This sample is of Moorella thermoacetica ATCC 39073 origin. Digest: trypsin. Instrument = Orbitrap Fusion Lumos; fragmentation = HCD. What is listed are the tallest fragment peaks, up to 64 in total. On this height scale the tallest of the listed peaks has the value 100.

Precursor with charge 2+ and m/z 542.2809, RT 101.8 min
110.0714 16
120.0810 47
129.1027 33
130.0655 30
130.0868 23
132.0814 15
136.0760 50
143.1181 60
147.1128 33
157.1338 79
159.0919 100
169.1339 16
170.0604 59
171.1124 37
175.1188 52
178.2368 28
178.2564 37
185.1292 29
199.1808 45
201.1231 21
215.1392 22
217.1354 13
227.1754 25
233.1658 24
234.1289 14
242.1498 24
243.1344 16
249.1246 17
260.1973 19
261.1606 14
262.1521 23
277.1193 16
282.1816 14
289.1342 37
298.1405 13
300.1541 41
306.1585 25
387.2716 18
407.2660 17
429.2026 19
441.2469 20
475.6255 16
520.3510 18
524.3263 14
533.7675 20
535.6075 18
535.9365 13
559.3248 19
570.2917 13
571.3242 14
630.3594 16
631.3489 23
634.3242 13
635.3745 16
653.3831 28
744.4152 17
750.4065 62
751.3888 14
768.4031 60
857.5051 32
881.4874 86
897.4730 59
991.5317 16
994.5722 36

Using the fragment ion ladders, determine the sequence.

Charge 2+ and m/z 542.2809 put the neutral mass of the precursor at 1082.547 Da.

Beginning at water plus a proton (19.018), read the y ions from the C-terminus:
y1 147.1128: +128.0950 = K
y2 260.1973: +113.0845 = L/I
y3 407.2660: +147.0687 = F
y4 520.3510: +113.0850 = L/I
y5 635.3745: +115.0235 = D
y6 750.4065: +115.0320 = a gap consistent with D
y7 897.4730: +147.0665 = F
Step from the last y ion to MH+: 186.08 = W

Partial sequence: WF[gap 115.0320]DLFLK. I and L are not distinguished.

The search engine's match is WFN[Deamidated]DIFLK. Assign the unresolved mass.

N[Deamidated] accounts for the 115.0320 gap (calc. 115.027).
The whole peptide comes to 1082.544 Da, against 1082.547 measured.

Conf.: very high, 99%
Ions assigned:
* 147.1128 = y1
* 260.1973 = y2
* 407.2660 = y3
* 520.3510 = y4
* 635.3745 = y5
* 750.4065 = y6
* 897.4730 = y7
* 129.1027 = y1-H2O
* 130.0868 = y1-NH3
* 306.1585 = a2
* 533.7675 = parent-NH3^2
* 120.0810 = immonium F
* 159.0919 = immonium W